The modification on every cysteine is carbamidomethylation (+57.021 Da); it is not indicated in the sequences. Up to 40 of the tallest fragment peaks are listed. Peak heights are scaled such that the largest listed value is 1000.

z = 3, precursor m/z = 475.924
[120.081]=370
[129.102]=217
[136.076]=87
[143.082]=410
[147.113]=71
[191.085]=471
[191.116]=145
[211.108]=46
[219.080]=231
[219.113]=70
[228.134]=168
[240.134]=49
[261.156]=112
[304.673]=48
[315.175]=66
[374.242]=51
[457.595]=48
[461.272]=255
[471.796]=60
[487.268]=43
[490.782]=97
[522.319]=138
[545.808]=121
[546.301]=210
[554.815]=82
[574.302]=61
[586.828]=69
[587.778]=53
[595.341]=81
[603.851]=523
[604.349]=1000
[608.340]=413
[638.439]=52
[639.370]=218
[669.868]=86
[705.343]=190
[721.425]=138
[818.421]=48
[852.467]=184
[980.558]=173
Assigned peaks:
147.113 → y1 +K
261.156 → y2 +N
374.242 → y3 +L
461.272 → y4 +S
608.340 → y5 +F
304.673 → y5^2
721.425 → y6 +I
852.467 → y7 +M
980.558 → y8 +K
490.782 → y8^2
554.815 → y9^2 +Q
604.349 → y10^2 +V
669.868 → y11^2 +M
219.080 → b2 +SM
574.302 → b5 +VQK
705.343 → b6 +M
818.421 → b7 +I
129.102 → y1-H2O
545.808 → y9-H2O^2
546.301 → y9-NH3^2
595.341 → y10-H2O^2
191.085 → a2
228.134 → internal VQ
487.268 → internal MVQK
120.081 → immonium F
Putative peptide: SMVQKMIFSLNK
Estimated confidence: high
Modified residues: none; Chemical formula: C63H108N16O17S2; Theoretical neutral mass: 1424.7520 Da; Intensity explained: 71%; Cleavages seen: 11 of 11; Precursor neutral mass: 1424.750 Da; Stretches of unproven order: none

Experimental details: Recorded for this sample: run type: standard. Fragmentation: HCD. Origin: chemical peptide synthesis.